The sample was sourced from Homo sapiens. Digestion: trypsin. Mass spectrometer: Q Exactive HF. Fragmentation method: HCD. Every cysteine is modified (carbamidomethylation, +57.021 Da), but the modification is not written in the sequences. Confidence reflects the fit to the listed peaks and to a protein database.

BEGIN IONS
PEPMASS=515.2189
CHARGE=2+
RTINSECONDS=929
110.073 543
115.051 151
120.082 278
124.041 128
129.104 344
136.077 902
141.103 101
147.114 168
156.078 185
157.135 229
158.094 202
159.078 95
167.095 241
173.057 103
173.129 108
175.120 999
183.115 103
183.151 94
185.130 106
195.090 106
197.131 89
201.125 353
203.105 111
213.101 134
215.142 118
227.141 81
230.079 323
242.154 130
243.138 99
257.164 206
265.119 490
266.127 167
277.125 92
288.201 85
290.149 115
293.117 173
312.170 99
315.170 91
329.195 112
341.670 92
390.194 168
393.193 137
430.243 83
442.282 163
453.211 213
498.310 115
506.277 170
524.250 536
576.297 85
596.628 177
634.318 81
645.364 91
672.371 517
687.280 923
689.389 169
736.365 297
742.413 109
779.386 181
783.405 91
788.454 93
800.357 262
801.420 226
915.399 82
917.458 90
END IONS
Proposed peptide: GGDLM(+31.99)AYDR (90%)
Theoretical neutral mass: 1028.4233 Da
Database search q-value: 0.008
Protein: Heterogeneous nuclear ribonucleoprotein K (HNRNPK, P61978)
Observed mass: 1028.423 Da
Order taken from the database: none
Peak labels:
* 175.120 = y1
* 687.280 = y5
* 136.077 = imm(Y)
* 524.250 = y4
* 230.079 = b3
* 800.357 = y6
* 453.211 = y3
* 158.094 = y1-NH3
* 115.051 = b2
* 290.149 = y2
* 915.399 = y7